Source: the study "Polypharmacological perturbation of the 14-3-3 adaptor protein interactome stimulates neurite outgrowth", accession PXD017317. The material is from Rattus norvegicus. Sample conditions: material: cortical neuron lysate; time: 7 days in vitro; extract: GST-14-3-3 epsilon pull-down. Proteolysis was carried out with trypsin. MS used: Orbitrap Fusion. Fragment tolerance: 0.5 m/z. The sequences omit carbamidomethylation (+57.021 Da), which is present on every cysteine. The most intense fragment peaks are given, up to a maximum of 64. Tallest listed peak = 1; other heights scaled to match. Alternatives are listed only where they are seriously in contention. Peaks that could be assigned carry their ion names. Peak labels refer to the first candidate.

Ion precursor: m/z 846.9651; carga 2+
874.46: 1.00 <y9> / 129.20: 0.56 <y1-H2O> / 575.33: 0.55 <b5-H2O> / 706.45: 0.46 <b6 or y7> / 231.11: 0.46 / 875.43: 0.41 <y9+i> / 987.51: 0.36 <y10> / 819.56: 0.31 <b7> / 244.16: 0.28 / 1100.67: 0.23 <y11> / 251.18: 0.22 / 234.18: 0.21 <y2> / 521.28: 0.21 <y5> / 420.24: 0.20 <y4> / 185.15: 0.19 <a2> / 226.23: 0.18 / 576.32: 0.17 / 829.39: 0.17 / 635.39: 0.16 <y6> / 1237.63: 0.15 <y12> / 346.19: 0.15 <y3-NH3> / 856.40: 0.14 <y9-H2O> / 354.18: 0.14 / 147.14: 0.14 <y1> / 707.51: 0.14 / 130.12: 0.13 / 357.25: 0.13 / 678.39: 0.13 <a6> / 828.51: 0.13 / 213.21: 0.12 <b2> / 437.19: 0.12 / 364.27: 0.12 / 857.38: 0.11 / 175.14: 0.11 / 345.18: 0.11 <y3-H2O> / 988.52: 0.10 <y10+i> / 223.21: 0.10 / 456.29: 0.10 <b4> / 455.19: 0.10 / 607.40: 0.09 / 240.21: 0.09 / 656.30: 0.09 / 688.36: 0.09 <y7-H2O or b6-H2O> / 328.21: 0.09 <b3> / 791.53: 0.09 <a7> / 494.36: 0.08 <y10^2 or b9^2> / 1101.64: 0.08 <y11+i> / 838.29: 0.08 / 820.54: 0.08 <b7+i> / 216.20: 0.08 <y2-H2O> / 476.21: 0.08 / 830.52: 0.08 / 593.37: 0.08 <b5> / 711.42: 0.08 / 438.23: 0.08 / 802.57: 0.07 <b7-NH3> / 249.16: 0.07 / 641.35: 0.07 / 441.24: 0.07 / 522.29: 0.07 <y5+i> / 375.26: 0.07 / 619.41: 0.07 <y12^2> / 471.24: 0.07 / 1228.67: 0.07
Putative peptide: VLDKHLIPAANTGESK
Assignment confidence: 99%
Alternatives: n/a
Mass error: -2.9 ppm
Bond coverage: 11 of 15
Protein match: 14-3-3 protein epsilon (Ywhae, P62260)
Taxon: Rattus norvegicus
Neutral mass: 1691.916 Da
Termini: one end was not made by the enzyme
Order not shown by the fragments: V1-L2, P8-A10, G13-E14